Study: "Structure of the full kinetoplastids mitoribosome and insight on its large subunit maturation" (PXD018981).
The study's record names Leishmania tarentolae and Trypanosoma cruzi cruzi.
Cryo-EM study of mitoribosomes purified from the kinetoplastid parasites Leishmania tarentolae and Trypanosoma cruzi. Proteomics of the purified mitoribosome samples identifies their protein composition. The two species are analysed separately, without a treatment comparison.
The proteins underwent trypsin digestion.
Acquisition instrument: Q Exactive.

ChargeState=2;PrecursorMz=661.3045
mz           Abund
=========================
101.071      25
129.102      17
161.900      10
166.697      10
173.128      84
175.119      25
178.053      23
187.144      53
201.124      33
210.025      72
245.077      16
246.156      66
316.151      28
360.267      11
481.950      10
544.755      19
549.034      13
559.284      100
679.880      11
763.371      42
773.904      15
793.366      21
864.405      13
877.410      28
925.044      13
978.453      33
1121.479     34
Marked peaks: y5+ = 559.284, a2+ = 173.128, y2+ = 246.156, y7+ = 763.371, y10+ = 1121.479, b2+ = 201.124, y8+ = 877.410, b3+ = 316.151, y1+ = 175.119, int DE = 245.077
Proposed peptide: SLDENGFPTDAR
Est. probability: 0.99
Formula: C55H84N16O22 | Calculated mass: 1320.5946 Da | Mass error: -0.1 ppm | Intensity explained: 55% | Bonds covered: 7 of 11 | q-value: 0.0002 | Neutral mass: 1320.594 Da | Residues the ladder does not order: S1-L2, G6-F7, P8-D10